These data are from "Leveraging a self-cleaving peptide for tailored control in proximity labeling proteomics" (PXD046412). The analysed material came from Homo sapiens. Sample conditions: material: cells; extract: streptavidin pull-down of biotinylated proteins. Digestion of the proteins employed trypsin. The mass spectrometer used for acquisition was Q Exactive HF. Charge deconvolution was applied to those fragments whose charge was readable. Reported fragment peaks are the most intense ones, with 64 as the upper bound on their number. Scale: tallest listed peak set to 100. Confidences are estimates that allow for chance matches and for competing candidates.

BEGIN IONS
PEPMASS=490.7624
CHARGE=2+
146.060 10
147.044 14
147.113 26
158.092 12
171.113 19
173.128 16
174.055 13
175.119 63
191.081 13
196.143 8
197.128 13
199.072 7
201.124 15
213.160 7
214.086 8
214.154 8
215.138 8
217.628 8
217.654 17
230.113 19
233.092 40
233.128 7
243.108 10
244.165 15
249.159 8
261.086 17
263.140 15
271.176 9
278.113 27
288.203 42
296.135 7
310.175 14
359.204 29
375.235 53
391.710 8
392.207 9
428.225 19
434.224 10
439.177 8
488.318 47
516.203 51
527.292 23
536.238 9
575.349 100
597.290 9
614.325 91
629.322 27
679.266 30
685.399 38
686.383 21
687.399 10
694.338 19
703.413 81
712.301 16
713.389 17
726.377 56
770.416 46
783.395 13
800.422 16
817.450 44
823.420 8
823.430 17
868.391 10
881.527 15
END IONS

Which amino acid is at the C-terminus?
R, arginine.

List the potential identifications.
YNQSISLR [99%]

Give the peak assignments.
158.092 y1-NH3; 175.119 y1; 261.086 b2-NH3; 271.176 y2-NH3; 278.113 b2; 288.203 y2; 375.235 y3; 488.318 y4; 575.349 y5; 685.399 y6-H2O; 686.383 y6-NH3; 703.413 y6; 800.422 y7-NH3; 817.450 y7

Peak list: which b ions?
b2.

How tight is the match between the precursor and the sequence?
Error in ppm: +1.6 (calculated m/z 490.7616).

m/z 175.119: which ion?
The ion y1 accounts for m/z 175.119: the last residue (R), charge 1+.

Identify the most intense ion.
m/z 575.349 is labelled y5, which refers to the last 5 residues (SISLR), charge 1+.